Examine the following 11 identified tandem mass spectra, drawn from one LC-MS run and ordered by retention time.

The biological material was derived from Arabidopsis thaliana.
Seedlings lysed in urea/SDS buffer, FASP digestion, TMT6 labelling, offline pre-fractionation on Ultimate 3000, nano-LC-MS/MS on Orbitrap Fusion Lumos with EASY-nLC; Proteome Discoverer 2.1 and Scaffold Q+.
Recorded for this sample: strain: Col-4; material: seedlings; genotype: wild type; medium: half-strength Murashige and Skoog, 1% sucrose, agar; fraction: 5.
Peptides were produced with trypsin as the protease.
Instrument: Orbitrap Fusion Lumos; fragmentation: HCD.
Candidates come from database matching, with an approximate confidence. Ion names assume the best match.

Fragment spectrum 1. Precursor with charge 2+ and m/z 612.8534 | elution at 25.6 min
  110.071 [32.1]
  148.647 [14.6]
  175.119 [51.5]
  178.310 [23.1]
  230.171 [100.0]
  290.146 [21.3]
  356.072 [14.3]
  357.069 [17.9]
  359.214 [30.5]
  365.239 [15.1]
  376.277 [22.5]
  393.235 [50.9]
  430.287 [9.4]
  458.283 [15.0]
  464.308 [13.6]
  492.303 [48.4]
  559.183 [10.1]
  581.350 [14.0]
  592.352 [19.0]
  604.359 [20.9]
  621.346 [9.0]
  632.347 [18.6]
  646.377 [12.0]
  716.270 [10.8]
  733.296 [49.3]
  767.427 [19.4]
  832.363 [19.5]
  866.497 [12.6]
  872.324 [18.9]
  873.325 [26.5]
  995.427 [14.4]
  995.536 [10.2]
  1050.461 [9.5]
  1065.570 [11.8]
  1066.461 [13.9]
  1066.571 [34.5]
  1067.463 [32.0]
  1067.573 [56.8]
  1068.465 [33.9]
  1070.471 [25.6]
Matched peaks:
- y(1), 376.28
- y(4), 604.36
- y(5), 767.43
- y(6), 866.50
- b(1), 359.21
- b(2), 458.28
- b(3), 621.35
- a(2), 430.29
- intact tag, 230.17
Top hit: [TMT6plex]-EVYGNGK[TMT6plex]
Est. probability: 90%
Modifications: a TMT 6/10/11-plex tag on the N-terminus and a TMT 6/10/11-plex tag on K7 | Molecular formula: C49[13C]8H91N11[15N]2O16 | Share of listed intensity explained: 24%

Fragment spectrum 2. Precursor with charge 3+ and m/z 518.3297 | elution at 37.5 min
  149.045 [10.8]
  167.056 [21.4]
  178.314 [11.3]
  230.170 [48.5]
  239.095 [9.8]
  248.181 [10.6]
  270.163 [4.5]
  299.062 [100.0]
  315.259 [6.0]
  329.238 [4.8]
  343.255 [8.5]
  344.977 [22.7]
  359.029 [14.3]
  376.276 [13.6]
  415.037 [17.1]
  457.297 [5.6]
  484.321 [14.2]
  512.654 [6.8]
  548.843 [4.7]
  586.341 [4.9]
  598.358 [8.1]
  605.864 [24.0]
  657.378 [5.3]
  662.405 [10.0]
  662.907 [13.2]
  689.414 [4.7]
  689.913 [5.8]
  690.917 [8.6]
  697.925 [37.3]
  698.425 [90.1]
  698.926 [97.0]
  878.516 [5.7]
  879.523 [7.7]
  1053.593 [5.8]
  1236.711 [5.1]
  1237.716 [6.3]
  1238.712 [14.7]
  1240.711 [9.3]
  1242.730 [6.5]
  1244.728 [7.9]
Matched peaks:
- y(1), 376.28
- y(4)^2, 484.32
- y(5)^2, 548.84
- y(6)^2, 605.86
- b(1), 343.26
- b(2), 457.30
- b(3), 586.34
- b(4), 657.38
- a(1), 315.26
- prec-17^3, 512.65
- intact tag, 230.17
Top hit: [TMT6plex]-INEAYK[TMT6plex]K[TMT6plex]
Est. probability: 90%
Modifications: a TMT 6/10/11-plex tag on the N-terminus, a TMT 6/10/11-plex tag on K6 and a TMT 6/10/11-plex tag on K7 | Molecular formula: C63[13C]12H124N13[15N]3O18 | Share of listed intensity explained: 20%

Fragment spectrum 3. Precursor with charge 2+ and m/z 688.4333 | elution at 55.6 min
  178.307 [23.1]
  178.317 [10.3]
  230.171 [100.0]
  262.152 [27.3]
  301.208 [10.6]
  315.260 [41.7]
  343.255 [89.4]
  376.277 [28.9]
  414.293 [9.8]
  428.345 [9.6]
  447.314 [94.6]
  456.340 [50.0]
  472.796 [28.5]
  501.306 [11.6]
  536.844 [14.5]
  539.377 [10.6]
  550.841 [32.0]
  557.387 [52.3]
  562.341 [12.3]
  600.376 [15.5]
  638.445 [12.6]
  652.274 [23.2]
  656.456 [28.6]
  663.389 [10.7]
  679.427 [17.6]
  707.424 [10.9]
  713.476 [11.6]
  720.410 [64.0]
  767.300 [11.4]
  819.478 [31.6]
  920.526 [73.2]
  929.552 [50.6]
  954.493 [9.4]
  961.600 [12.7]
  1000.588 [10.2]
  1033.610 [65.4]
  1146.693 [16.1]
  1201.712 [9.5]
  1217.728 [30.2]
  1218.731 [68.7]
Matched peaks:
- y(1), 376.28
- y(2), 447.31
- y(3), 562.34
- y(4), 663.39
- y(5), 720.41
- y(6), 819.48
- y(7), 920.53
- y(8), 1033.61
- b(1), 343.26
- b(2), 456.34
- b(3), 557.39
- b(4), 656.46
- b(5), 713.48
- b(7), 929.55
- b(8), 1000.59
- b(3)-18, 539.38
- b(4)-18, 638.45
- a(1), 315.26
- a(2), 428.35
- prec-18^2, 679.43
- intact tag, 230.17
Top hit: [TMT6plex]-IITVGTDAK[TMT6plex]
Est. probability: 99%
Modifications: a TMT 6/10/11-plex tag on the N-terminus and a TMT 6/10/11-plex tag on K9 | Molecular formula: C56[13C]8H112N12[15N]2O18 | Share of listed intensity explained: 70%

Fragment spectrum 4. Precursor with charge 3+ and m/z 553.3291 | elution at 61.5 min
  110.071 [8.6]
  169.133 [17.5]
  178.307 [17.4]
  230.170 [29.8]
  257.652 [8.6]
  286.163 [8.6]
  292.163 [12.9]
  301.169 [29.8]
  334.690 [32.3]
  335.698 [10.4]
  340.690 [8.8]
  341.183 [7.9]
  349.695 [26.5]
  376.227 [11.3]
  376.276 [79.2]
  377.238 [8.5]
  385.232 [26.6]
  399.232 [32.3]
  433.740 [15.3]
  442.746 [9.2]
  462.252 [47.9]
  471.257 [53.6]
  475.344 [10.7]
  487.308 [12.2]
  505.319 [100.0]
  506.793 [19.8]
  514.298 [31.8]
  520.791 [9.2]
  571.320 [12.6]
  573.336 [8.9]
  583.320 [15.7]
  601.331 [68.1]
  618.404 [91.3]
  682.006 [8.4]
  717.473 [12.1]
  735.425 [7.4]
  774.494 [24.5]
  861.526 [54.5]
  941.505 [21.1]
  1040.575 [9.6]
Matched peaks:
- y(1), 376.28
- y(2), 505.32
- y(3), 618.40
- y(4), 717.47
- y(5), 774.49
- y(6), 861.53
- b(1), 377.24
- b(2), 514.30
- b(2)^2, 257.65
- b(3), 601.33
- b(3)^2, 301.17
- b(4)^2, 349.70
- b(5)^2, 399.23
- b(6)^2, 442.75
- b(7), 941.51
- b(7)^2, 471.26
- b(8), 1040.58
- b(8)^2, 520.79
- y(2)-18, 487.31
- b(3)-18, 583.32
- b(3)-18^2, 292.16
- b(4)-18^2, 340.69
- b(6)-18^2, 433.74
- b(7)-18^2, 462.25
- a(3), 573.34
- internal PVSG, 341.18
- imm. H, 110.07
- intact tag, 230.17
Top hit: [TMT6plex]-FHSPVSGVIEK[TMT6plex]
Est. probability: 99%
Modifications: a TMT 6/10/11-plex tag on the N-terminus and a TMT 6/10/11-plex tag on K11 | Molecular formula: C71[13C]8H126N16[15N]2O20 | Share of listed intensity explained: 82%

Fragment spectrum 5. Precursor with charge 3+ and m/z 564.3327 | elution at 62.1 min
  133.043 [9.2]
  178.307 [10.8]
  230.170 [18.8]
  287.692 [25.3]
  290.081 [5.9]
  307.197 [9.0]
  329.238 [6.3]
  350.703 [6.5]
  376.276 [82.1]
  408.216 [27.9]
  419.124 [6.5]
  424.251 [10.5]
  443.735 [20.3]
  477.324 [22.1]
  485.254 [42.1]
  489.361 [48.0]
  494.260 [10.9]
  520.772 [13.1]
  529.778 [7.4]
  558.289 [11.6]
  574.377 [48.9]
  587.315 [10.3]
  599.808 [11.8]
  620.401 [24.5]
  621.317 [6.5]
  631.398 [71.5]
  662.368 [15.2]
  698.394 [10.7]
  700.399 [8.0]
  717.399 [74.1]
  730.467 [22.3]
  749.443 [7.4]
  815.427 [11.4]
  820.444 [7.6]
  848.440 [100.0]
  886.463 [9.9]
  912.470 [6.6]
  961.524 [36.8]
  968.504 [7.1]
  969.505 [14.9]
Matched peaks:
- y(1), 376.28
- y(2), 477.32
- y(3), 574.38
- y(3)^2, 287.69
- y(4), 631.40
- y(5), 730.47
- b(1), 329.24
- b(5), 717.40
- b(6), 848.44
- b(7), 961.52
- y(4)-18^2, 307.20
- a(6), 820.44
- intact tag, 230.17
Top hit: [TMT6plex]-VTTGEMIVGPTK[TMT6plex]
Est. probability: 99%
Modifications: a TMT 6/10/11-plex tag on the N-terminus and a TMT 6/10/11-plex tag on K12 | Molecular formula: C69[13C]8H133N15[15N]2O22S | Share of listed intensity explained: 58%

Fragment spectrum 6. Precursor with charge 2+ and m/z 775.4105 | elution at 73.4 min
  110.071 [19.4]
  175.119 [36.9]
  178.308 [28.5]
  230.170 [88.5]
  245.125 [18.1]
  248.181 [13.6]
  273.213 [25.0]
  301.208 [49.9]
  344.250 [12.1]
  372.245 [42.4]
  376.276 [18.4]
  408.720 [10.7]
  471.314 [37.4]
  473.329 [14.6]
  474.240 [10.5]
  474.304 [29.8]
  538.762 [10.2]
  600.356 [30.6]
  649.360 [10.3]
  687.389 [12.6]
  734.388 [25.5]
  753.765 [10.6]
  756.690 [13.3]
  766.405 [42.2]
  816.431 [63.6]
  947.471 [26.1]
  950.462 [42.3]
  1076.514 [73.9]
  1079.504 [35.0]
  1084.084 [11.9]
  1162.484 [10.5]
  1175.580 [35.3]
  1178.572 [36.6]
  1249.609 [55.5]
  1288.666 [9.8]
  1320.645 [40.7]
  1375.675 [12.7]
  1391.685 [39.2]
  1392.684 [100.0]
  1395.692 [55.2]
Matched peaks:
- y(1), 175.12
- y(4), 474.30
- y(6), 734.39
- y(8), 950.46
- y(9), 1079.50
- y(10), 1178.57
- y(11), 1249.61
- b(1), 301.21
- b(2), 372.25
- b(3), 471.31
- b(4), 600.36
- b(5), 687.39
- b(6), 816.43
- b(7), 947.47
- b(8), 1076.51
- b(9), 1175.58
- b(10), 1288.67
- y(2)-17, 245.13
- a(1), 273.21
- a(2), 344.25
- prec-18^2, 766.41
- intact tag, 230.17
Top hit: [TMT6plex]-AAVESEMEVLSR
Est. probability: 99%
Modifications: a TMT 6/10/11-plex tag on the N-terminus | Molecular formula: C62[13C]4H113N16[15N]O23S | Share of listed intensity explained: 66%

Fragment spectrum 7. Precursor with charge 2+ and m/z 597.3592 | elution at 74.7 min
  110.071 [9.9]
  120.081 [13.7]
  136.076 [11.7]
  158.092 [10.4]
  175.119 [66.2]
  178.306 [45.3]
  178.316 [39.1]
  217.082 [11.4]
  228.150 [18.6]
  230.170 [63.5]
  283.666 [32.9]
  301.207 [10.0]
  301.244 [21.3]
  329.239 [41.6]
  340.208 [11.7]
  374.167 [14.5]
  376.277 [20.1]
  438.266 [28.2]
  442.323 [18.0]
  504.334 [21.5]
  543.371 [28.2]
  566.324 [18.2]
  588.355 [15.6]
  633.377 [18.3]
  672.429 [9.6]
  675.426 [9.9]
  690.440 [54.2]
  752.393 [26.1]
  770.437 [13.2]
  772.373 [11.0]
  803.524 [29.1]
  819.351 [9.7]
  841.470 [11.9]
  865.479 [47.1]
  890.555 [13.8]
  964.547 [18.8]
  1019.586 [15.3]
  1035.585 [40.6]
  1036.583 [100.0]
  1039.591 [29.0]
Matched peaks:
- y(1), 175.12
- y(6), 752.39
- y(7), 865.48
- b(1), 329.24
- b(2), 442.32
- b(3), 543.37
- b(4), 690.44
- b(5), 803.52
- b(6), 890.56
- y(1)-17, 158.09
- y(3)-17, 374.17
- b(4)-18, 672.43
- a(1), 301.24
- prec-18^2, 588.36
- internal SE, 217.08
- imm. F, 120.08
- intact tag, 230.17
Top hit: [TMT6plex]-VITFISER
Est. probability: 99%
Modifications: a TMT 6/10/11-plex tag on the N-terminus | Molecular formula: C52[13C]4H93N12[15N]O15 | Share of listed intensity explained: 47%
Probably co-isolated: [TMT6plex]-AHQLVM[Oxidation]DGFNWAHEQK[TMT6plex], charge 4, m/z 597.06; its peaks: y(1) 376.28, b(2) 438.27, y(2) 504.33, b(3) 566.32, y(3) 633.38, y(4) 770.44, y(5) 841.47

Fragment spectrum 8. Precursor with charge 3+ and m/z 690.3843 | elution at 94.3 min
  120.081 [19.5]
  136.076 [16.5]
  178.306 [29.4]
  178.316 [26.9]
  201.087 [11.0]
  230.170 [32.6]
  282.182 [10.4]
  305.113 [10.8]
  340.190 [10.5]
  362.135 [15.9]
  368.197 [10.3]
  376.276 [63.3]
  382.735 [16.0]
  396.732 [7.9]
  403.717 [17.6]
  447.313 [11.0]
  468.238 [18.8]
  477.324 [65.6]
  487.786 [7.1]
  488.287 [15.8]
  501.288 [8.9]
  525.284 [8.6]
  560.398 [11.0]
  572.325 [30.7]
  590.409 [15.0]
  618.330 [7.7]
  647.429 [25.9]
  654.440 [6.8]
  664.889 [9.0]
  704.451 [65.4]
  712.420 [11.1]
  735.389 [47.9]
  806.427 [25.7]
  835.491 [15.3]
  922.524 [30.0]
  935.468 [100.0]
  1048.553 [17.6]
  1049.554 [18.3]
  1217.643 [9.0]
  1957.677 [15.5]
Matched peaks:
- y(1), 376.28
- y(2), 477.32
- y(3), 590.41
- y(4), 647.43
- y(5), 704.45
- y(6), 835.49
- y(7), 922.52
- b(3), 501.29
- b(4), 572.33
- b(5), 735.39
- b(6), 806.43
- b(7), 935.47
- b(8), 1048.55
- internal AE, 201.09
- imm. Y, 136.08
- intact tag, 230.17
- b(8)+i, 1049.55
Top hit: [TMT6plex]-EAAAYAEIVSMGGITK[TMT6plex]
Est. probability: 99%
Modifications: a TMT 6/10/11-plex tag on the N-terminus and a TMT 6/10/11-plex tag on K16 | Molecular formula: C86[13C]8H155N19[15N]2O28S | Share of listed intensity explained: 66%

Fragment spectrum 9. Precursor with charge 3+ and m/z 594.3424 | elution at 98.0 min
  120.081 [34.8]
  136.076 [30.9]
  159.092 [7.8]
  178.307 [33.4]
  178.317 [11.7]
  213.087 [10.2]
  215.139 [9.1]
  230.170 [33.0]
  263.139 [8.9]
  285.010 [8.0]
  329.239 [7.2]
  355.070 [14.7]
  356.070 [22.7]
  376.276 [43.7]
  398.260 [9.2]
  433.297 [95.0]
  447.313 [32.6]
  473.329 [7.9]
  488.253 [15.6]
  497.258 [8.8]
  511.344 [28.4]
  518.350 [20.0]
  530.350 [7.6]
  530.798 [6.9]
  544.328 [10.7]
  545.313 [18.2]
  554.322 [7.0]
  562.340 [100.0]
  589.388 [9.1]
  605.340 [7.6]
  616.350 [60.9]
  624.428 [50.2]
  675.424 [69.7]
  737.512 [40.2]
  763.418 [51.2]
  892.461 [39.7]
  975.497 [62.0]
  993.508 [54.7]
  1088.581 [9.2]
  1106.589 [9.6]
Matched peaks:
- y(1), 376.28
- y(2), 433.30
- y(3), 562.34
- y(4), 675.42
- b(1), 329.24
- b(3), 545.31
- b(4), 616.35
- b(5), 763.42
- b(6), 892.46
- b(7), 993.51
- b(8), 1106.59
- y(3)-18, 544.33
- b(2)-18, 398.26
- b(7)-18, 975.50
- b(8)-18, 1088.58
- internal TI, 215.14
- imm. F, 120.08
- intact tag, 230.17
Top hit: [TMT6plex]-VSEAFETIIEGK[TMT6plex]
Est. probability: 99%
Modifications: a TMT 6/10/11-plex tag on the N-terminus and a TMT 6/10/11-plex tag on K12 | Molecular formula: C75[13C]8H135N15[15N]2O25 | Share of listed intensity explained: 65%

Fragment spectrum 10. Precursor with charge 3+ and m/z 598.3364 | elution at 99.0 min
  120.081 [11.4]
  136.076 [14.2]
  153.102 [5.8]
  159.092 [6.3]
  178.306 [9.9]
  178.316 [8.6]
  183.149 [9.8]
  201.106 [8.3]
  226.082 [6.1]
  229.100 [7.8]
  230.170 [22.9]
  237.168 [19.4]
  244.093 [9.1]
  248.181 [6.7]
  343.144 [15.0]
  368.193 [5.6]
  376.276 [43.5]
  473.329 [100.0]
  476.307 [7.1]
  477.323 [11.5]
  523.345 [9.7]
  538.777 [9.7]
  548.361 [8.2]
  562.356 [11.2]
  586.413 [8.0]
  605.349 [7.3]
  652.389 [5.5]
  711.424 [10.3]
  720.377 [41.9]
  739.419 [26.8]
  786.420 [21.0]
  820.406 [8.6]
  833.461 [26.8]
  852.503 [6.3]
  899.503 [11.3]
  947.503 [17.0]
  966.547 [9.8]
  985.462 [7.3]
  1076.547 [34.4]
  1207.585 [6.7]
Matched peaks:
- y(1), 376.28
- y(2), 473.33
- y(2)^2, 237.17
- y(3), 586.41
- b(2), 476.31
- b(3), 605.35
- b(4), 720.38
- b(5), 833.46
- b(6), 947.50
- b(7), 1076.55
- b(8), 1207.59
- internal NE-18, 226.08
- internal NE, 244.09
- imm. F, 120.08
- intact tag, 230.17
Top hit: [TMT6plex]-FVEDLNEMLPK[TMT6plex]
Est. probability: 99%
Modifications: a TMT 6/10/11-plex tag on the N-terminus and a TMT 6/10/11-plex tag on K11 | Molecular formula: C76[13C]8H135N15[15N]2O23S | Share of listed intensity explained: 59%

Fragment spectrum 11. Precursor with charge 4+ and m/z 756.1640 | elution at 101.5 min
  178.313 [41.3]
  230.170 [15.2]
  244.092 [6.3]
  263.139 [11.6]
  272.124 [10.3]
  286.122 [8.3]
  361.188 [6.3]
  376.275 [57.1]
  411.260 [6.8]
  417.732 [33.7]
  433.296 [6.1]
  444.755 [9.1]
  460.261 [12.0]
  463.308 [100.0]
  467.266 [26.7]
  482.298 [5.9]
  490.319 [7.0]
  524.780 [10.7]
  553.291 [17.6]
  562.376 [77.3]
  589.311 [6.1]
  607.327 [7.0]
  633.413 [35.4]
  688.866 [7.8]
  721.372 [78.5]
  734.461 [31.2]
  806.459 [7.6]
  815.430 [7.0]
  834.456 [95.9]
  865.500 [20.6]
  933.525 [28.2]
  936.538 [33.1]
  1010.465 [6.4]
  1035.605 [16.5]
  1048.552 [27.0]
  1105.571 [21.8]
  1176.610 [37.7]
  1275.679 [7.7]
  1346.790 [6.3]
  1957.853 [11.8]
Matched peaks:
- y(1), 376.28
- y(2), 463.31
- y(3), 562.38
- y(4), 633.41
- y(5), 734.46
- y(6), 865.50
- y(7), 936.54
- y(8), 1035.61
- y(11), 1346.79
- b(2), 460.26
- b(3), 607.33
- b(4), 721.37
- b(5), 834.46
- b(6), 933.53
- b(7), 1048.55
- b(8), 1105.57
- b(9), 1176.61
- b(10), 1275.68
- a(5), 806.46
- internal DGA, 244.09
- internal VDG, 272.12
- internal PTLV, 411.26
- internal PTLVA, 482.30
- intact tag, 230.17
Top hit: [TMT6plex]-TEFNLVDGAVTANNPTLVAMTAVSK[TMT6plex]
Est. probability: 99%
Modifications: a TMT 6/10/11-plex tag on the N-terminus and a TMT 6/10/11-plex tag on K25 | Molecular formula: C127[13C]8H223N31[15N]2O42S | Share of listed intensity explained: 77%